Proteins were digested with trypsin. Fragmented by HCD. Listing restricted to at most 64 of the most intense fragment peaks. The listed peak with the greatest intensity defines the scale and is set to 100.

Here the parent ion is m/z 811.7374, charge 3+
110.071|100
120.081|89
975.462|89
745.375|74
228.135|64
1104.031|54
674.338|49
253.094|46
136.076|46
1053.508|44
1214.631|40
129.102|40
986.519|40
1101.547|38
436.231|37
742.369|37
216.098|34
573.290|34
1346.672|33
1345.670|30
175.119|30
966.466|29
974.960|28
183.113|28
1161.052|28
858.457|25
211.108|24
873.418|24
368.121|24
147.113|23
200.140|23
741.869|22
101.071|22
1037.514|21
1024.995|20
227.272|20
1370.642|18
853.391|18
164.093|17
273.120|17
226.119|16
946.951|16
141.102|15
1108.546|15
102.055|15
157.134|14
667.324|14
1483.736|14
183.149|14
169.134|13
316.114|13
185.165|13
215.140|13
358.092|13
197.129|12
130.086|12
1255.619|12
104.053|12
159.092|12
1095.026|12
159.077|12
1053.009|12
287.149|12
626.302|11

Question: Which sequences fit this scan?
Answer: INTGVGFFDHMLDQIATHGGFR (prob. 90%)

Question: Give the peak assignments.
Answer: 110.071 H immonium; 120.081 F immonium; 745.375 y7; 228.135 b2; 674.338 y6; 253.094 internal-DH; 1214.631 y11; 986.519 y9; 1101.547 y10; 436.231 y4; 742.369 y13 2+ isotope; 216.098 internal-NT; 573.290 y5; 1346.672 y12 isotope; 1345.670 y12; 175.119 y1; 974.960 y17 2+; 858.457 y8; 211.108 b2-NH3; 200.140 a2; 741.869 y13 2+; 101.071 Q immonium; 273.120 internal-NTG; 104.053 M immonium; 1095.026 y20-NH3 2+; 159.077 internal-TG; 1053.009 y19 2+; 287.149 y5 2+

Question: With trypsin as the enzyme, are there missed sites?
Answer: Missed cleavages: none.

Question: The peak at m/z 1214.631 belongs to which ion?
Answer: The peak at m/z 1214.631 comes from y11, that is, the last 11 residues (LDQIATHGGFR), charge 1+.

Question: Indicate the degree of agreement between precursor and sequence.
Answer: +8.6 ppm, based on a calculated m/z of 811.7305.

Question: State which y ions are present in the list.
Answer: y1, y4, y5, y6, y7, y8, y9, y10, y11, y12, y13, y17 and y19.